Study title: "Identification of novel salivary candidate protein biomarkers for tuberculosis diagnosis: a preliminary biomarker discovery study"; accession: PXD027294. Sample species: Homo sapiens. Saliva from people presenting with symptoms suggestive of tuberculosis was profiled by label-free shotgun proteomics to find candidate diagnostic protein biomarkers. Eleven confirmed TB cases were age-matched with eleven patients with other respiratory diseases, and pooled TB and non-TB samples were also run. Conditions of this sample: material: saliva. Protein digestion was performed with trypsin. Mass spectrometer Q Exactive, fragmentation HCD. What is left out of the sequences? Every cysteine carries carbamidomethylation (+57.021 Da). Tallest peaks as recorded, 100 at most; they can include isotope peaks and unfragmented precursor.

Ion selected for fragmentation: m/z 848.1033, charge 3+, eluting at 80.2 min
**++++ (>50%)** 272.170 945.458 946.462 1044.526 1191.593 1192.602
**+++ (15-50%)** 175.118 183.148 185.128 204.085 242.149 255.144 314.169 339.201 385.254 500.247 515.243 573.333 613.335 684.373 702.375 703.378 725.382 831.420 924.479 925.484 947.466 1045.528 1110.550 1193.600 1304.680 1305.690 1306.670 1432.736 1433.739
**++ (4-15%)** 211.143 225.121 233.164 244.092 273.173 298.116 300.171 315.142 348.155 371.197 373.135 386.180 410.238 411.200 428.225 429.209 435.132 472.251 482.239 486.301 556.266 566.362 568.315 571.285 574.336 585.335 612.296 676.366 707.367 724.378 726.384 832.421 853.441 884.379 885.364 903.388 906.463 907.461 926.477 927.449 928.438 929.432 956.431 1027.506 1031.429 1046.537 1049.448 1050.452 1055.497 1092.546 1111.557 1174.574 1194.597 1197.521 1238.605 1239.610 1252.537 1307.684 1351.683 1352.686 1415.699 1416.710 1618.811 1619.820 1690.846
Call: LQEGSPIQAWQLFVNEESTIPR
Certainty: secure, 99%
Alternatives: none close
PTMs: none | Calculated monoisotopic mass: 2541.2864 Da | Error: +0.7 ppm | Share of listed intensity explained: 76% | Protein match: Polymeric immunoglobulin receptor (PIGR, P01833) | Organism: Homo sapiens | Measured neutral mass: 2541.288 Da | Cleavage: one end was not made by the enzyme | Residues the ladder does not order: L1-Q2, E3-S5
Peak identities: {"175.118": "y1", "183.148": "internal PI-CO", "211.143": "internal PI", "225.121": "b2-NH3", "242.149": "b2", "244.092": "internal NE", "255.144": "y2-NH3", "272.170": "y2", "273.173": "y2 isotope", "315.142": "internal WQ", "339.201": "internal PIQ", "373.135": "internal NEE", "385.254": "y3", "386.180": "internal QAW", "410.238": "internal PIQA", "428.225": "internal WQL", "486.301": "y4", "515.243": "b5", "573.333": "y5", "574.336": "y5 isotope", "612.296": "b6", "702.375": "y6", "703.378": "y6 isotope", "707.367": "b7-H2O", "724.378": "internal PIQAWQ", "725.382": "b7", "726.384": "b7 isotope", "831.420": "y7", "832.421": "y7 isotope", "853.441": "b8", "906.463": "b9-H2O", "907.461": "b9-H2O isotope", "924.479": "b9", "925.484": "b9 isotope", "927.449": "y8-H2O", "928.438": "y8-NH3", "945.458": "y8", "946.462": "y8 isotope", "947.466": "y8 2nd isotope", "1027.506": "y9-NH3", "1044.526": "y9", "1045.528": "y9 isotope", "1046.537": "y9 2nd isotope", "1092.546": "b10-H2O", "1110.550": "b10", "1111.557": "b10 isotope", "1174.574": "y10-NH3", "1191.593": "y10", "1192.602": "y10 isotope", "1193.600": "y10 2nd isotope", "1194.597": "y10 3rd isotope", "1238.605": "b11", "1239.610": "b11 isotope", "1304.680": "y11", "1305.690": "y11 isotope", "1351.683": "b12", "1352.686": "b12 isotope", "1415.699": "y12-NH3", "1416.710": "y12-NH3 isotope", "1432.736": "y12", "1433.739": "y12 isotope", "1618.811": "y13", "1619.820": "y13 isotope"}